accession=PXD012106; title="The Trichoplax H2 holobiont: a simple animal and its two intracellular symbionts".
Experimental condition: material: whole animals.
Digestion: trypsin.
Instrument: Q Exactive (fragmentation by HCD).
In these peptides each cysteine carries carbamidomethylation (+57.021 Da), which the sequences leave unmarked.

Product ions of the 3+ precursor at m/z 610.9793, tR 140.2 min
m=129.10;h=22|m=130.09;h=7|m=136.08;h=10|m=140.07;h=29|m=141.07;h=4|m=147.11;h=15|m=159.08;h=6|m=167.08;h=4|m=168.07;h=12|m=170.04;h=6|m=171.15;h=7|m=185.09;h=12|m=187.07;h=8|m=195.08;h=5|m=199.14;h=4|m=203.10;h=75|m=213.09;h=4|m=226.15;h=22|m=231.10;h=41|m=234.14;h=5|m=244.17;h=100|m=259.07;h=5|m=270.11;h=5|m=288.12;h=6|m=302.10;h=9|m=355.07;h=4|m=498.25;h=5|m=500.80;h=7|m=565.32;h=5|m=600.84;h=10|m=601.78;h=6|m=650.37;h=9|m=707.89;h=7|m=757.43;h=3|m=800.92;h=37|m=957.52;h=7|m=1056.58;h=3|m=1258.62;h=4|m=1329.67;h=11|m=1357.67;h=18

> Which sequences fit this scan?
TEGEDVAEARPIGYVPK (near certain, 99%)

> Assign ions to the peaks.
mz,ion
244.17,y2
203.10,a2
231.10,b2
800.92,y15++
129.10,y1-H2O
226.15,y2-H2O
147.11,y1
600.84,y11++
136.08,Y immonium
650.37,y12++
302.10,internal-GED
187.07,internal-EG
707.89,y13++
130.09,y1-NH3
500.80,y9++
159.08,internal-EG-CO
288.12,b3
270.11,b3-H2O
565.32,y10++
213.09,b2-H2O